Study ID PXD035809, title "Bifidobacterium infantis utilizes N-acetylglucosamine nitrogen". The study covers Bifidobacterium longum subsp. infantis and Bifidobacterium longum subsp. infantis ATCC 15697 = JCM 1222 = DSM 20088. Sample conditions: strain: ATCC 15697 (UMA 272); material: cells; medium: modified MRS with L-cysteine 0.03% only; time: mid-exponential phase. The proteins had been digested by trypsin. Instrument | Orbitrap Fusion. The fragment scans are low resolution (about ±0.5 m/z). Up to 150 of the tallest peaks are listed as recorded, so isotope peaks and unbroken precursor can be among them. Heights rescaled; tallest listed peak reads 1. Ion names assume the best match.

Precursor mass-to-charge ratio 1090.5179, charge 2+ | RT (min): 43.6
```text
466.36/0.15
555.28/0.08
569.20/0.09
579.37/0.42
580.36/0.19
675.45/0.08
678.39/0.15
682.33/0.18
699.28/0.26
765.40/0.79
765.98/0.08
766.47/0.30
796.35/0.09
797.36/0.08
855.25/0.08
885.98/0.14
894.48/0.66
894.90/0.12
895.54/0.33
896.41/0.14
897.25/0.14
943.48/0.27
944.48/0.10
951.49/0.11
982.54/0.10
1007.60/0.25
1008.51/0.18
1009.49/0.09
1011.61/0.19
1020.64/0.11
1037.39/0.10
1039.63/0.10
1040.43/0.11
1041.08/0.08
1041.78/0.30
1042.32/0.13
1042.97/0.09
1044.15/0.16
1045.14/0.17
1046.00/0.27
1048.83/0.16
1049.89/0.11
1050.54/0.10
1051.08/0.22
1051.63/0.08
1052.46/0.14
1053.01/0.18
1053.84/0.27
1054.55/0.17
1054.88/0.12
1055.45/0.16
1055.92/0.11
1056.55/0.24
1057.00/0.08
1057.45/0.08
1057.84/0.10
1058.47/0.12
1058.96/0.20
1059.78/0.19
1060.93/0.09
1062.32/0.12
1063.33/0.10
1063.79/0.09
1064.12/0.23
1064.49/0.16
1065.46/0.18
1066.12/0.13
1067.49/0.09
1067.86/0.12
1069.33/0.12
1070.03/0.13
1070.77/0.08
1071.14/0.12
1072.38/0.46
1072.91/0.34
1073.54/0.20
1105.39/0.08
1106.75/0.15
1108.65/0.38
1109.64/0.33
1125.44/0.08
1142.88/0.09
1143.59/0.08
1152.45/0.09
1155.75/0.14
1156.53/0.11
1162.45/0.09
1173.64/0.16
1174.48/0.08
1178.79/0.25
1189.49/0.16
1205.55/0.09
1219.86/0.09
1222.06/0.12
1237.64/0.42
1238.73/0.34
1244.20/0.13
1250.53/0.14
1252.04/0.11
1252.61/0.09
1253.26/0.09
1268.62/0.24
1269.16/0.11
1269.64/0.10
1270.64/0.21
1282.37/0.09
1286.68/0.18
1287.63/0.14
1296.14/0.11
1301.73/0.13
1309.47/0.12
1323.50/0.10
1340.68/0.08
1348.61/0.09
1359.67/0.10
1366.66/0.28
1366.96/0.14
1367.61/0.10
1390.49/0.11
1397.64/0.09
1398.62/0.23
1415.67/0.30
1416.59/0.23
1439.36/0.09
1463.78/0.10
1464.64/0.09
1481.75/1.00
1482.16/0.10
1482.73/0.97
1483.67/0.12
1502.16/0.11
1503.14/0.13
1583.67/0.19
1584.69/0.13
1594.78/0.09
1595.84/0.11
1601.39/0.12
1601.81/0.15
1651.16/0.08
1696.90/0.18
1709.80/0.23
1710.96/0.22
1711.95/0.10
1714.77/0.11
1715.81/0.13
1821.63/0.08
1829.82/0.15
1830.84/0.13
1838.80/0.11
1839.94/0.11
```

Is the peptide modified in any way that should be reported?
No.

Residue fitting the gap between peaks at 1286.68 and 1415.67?
A residue mass of 129.04, that of glutamate (E), matches the observed gap of 128.99.

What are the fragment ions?
y4	466.36
b6-NH3	569.20
y5	579.37
y5 13C	580.36
y6	678.39
b7-NH3	682.33
b7	699.28
y7	765.40
b8-H2O	796.35
y15^2	855.25
y8	894.48
b9	943.48
b9 13C	944.48
y9	1007.60
y9 13C	1008.51
b10	1072.38
y10	1108.65
y10 13C	1109.64
b11	1173.64
b11 13C	1174.48
y11	1237.64
y11 13C	1238.73
b12-H2O	1268.62
b12	1286.68
b12 13C	1287.63
y12	1366.66
b13-H2O	1397.64
b13-NH3	1398.62
b13	1415.67
b13 13C	1416.59
y13-H2O	1463.78
y13-H2O 13C	1464.64
y13	1481.75
y14	1594.78
y14 13C	1595.84
b15	1601.81
y15	1709.80
y15 13C	1710.96
b16	1714.77
b16 13C	1715.81
b17	1829.82
b17 13C	1830.84

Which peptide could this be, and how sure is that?
GGNLEDIDEETLESVLDGFK (confidence 99%)

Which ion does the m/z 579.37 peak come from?
At m/z 579.37 the ion is y5, which denotes the last 5 residues (LDGFK), charge 1+.

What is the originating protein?
Tyrosine--tRNA ligase (tyrS, B7GTN2, Bifidobacterium longum), residues 337 to 356.

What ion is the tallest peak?
m/z 1481.75 is y13: the last 13 residues (DEETLESVLDGFK), charge 1+.